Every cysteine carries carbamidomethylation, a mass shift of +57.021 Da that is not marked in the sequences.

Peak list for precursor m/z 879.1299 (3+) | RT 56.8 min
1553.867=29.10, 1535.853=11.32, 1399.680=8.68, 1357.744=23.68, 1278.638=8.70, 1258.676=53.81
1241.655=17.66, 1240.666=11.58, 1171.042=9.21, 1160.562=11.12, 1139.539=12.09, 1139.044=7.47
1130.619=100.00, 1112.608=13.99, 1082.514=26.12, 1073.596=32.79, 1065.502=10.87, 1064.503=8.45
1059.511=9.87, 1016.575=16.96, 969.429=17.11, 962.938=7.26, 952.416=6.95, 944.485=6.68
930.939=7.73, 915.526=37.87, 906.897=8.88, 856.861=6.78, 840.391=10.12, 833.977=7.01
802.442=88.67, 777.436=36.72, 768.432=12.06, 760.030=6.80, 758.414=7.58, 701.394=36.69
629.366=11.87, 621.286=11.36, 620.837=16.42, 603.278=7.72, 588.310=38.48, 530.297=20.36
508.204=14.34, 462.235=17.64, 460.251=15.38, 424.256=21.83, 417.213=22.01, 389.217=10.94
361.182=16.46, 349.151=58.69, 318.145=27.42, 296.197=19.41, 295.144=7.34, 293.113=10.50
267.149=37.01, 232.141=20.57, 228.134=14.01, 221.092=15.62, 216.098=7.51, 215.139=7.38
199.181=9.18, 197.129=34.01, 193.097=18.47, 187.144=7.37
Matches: {"GYQISQYEIPVVQGGTITIQVEGR": "high, 99%"}
Modifications: none
Elemental formula: C117H187N31O38
Calculated mass: 2634.3653 Da
Share of listed intensity explained: 77%
Backbone bonds with an ion: 18 of 23
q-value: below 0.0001
From protein: Aspartyl/glutamyl-tRNA(Asn/Gln) amidotransferase subunit B (gatB, Q0KFG1)
Residues: 89-112
Order not shown by the fragments: G1-Y2, S5-Y7, P10-V11, G23-R24
Annotated peaks: 1130.619: y11 | 802.442: y7 | 349.151: b3 | 1258.676: y12 | 588.310: y5 | 915.526: y8 | 777.436: y15 2+ | 701.394: y6 | 197.129: int PV | 1073.596: y10 | 1553.867: y15 | 1082.514: b9 | 1357.744: y13 | 424.256: int PVVQ | 232.141: y2 | 296.197: int PVV | 193.097: a2 | 1241.655: y12-NH3 | 462.235: b4 | 969.429: b8 | 1016.575: y9 | 361.182: y3 | 620.837: y12-H2O 2+ | 221.092: b2 | 460.251: y4 | 508.204: int SQYE | 228.134: int VQ | 1112.608: y11-H2O | 768.432: y15-H2O 2+ | 1240.666: y12-H2O | 1535.853: y15-H2O | 1065.502: b9-H2O isotope | 293.113: int YE | 840.391: b7 | 1278.638: b11 | 1064.503: b9-H2O | 216.098: int SQ | 215.139: int TI | 187.144: int TI-CO | 833.977: y16 2+

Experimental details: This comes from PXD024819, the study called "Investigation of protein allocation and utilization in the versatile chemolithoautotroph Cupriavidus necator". Biological source: Cupriavidus necator H16. Sample conditions: strain: H16 (DSM 428); genome: GCA_000009285.2; material: whole cells; setting: chemostat steady state; medium: minimal medium, ammonium limitation (fructose carbon source); dilution rate: 0.25 per hour. Protease for the digest: trypsin. Precursors were fragmented using HCD; instrument: Q Exactive HF.